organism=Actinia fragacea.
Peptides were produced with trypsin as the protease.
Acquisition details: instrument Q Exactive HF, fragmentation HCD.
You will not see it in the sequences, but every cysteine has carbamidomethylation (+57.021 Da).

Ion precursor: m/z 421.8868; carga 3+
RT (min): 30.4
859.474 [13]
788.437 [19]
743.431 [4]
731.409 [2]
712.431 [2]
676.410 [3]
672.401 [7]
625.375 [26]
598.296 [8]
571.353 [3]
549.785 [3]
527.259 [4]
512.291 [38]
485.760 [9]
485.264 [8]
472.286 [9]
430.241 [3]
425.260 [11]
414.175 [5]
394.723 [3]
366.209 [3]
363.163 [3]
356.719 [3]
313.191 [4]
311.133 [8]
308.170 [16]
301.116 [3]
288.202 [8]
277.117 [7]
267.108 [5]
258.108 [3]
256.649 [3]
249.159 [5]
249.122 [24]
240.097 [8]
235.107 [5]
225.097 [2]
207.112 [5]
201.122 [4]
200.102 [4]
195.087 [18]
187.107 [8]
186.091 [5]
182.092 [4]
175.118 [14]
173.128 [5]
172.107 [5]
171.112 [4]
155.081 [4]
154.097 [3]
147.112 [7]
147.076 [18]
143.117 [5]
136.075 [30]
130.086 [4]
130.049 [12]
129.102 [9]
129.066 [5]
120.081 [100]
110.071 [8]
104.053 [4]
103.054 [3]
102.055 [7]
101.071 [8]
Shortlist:
1) FEQAYLSHIR (near certain, 99%)
Elemental formula: C58H86N16O16; Theoretical neutral mass: 1262.6408 Da; Precursor error: -1.7 ppm; Cleavages seen: 8 of 9; Protein: ATP synthase subunit alpha (LOC116299282, A0A6P8ICY6); Protein positions: 509-518; Order not fixed by the main ion series: F1-E2
Fragment matches: F immonium (120.081) | y4 (512.291) | Y immonium (136.075) | y5 (625.375) | a2 (249.122) | y6 (788.437) | y1 (175.118) | y7 (859.474) | y3 (425.260) | y8-NH3^2 (485.760) | H immonium (110.071) | y8-H2O^2 (485.264) | Q immonium (101.071) | y2 (288.202) | int. EQ-H2O (240.097) | E immonium (102.055) | b2 (277.117) | int. AY-CO (207.112) | int. AY (235.107) | int. QA-CO (172.107) | int. LS-CO (173.128) | y5^2 (313.191) | int. LS (201.122) | int. QA (200.102) | y6^2 (394.723) | int. EQ (258.108) | y7^2 (430.241) | y4^2 (256.649) | int. QAY (363.163) | y9-H2O^2 (549.785) | int. SH (225.097)